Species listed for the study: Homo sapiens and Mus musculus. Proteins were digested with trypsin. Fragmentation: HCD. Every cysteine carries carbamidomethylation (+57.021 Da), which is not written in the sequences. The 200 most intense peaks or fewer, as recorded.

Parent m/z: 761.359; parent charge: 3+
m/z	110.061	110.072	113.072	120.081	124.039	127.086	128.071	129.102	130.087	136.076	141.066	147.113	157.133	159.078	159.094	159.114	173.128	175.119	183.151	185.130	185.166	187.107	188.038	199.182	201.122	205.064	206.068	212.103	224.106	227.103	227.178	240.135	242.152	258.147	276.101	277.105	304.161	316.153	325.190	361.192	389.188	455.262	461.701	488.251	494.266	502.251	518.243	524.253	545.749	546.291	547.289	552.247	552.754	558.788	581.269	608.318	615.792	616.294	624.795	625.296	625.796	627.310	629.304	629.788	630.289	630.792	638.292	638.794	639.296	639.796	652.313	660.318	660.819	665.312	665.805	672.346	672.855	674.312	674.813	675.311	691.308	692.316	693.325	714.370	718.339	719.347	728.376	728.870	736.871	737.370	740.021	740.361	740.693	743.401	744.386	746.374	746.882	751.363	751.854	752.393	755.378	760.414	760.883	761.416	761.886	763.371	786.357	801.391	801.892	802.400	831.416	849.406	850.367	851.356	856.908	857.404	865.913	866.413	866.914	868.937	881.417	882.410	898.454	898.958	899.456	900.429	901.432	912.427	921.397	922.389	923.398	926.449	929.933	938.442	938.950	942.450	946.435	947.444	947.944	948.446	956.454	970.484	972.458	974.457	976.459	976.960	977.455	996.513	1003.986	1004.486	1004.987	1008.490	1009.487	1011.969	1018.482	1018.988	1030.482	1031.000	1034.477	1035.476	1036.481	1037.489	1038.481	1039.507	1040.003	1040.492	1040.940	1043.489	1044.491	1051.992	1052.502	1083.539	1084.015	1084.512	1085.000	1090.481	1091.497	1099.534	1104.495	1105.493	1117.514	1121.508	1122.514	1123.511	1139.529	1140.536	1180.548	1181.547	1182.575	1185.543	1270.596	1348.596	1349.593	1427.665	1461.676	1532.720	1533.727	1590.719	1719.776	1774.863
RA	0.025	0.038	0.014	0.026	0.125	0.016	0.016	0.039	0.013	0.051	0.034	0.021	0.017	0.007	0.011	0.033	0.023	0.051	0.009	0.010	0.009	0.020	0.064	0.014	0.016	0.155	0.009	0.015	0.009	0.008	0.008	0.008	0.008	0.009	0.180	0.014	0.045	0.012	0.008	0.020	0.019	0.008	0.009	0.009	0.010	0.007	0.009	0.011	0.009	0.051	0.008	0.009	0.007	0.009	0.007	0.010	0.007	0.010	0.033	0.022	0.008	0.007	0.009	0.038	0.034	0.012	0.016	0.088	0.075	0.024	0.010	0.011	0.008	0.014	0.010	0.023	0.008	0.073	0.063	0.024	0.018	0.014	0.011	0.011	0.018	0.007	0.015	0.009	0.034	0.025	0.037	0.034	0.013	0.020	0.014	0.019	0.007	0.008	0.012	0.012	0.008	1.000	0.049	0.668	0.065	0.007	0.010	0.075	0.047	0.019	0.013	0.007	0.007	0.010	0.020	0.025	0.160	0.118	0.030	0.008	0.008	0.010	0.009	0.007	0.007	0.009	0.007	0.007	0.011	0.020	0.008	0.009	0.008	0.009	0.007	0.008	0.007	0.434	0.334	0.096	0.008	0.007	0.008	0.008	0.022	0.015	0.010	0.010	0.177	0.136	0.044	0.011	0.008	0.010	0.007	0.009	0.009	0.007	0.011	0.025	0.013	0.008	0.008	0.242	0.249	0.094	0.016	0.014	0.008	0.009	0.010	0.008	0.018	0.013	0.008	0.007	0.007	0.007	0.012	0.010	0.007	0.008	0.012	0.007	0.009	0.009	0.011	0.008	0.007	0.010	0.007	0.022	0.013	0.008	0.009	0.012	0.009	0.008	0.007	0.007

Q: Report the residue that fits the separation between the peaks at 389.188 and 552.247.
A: They sit 163.059 apart, and that matches tyrosine (Y) (residue mass 163.063).

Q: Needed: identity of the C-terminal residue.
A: It is arginine (R).

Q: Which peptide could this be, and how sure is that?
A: GM(ox)ALYEEEQVERIGDIEER
Reliability: confident, 99%
Other contenders: none found

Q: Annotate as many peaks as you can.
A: imm. Y at 136.076; b(2)-64 at 141.066; AL-28 internal at 157.133; y(1) at 175.119; AL internal at 185.130; b(2) at 205.064; b(2) isotope at 206.068; b(3)-64 at 212.103; b(3) at 276.101; b(3) isotope at 277.105; y(2) at 304.161; a(4) at 361.192; b(4) at 389.188; b(5)-64 at 488.251; y(8)(2+) at 494.266; a(5) at 524.253; y(4) at 546.291; b(5) at 552.247; y(9)(2+) at 558.788; y(10)(2+) at 608.318; y(11)(2+) at 672.346; y(6) at 718.339; y(6) isotope at 719.347; y(12)(2+) at 736.871; y(12)(2+) isotope at 737.370; prec-64(3+) at 740.021; prec-64(3+) isotope at 740.361; prec-64(3+) 2nd isotope at 740.693; y(13)(2+) at 801.391; y(13)(2+) isotope at 801.892; y(13)(2+) 2nd isotope at 802.400; y(7) at 831.416; y(14)-18(2+) at 856.908; y(14)-17(2+) at 857.404; y(14)(2+) at 865.913; y(14)(2+) isotope at 866.413; y(14)(2+) 2nd isotope at 866.914; y(15)-18(2+) at 938.442; y(15)-18(2+) isotope at 938.950; y(15)(2+) at 947.444; y(15)(2+) isotope at 947.944; y(15)(2+) 2nd isotope at 948.446; y(16)(2+) at 1003.986; y(16)(2+) isotope at 1004.486; y(16)(2+) 2nd isotope at 1004.987; y(17)-17(2+) at 1031.000; y(17)(2+) at 1039.507; y(17)(2+) isotope at 1040.003; y(9)-17 at 1099.534

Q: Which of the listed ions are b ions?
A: b2, b3, b4 and b5.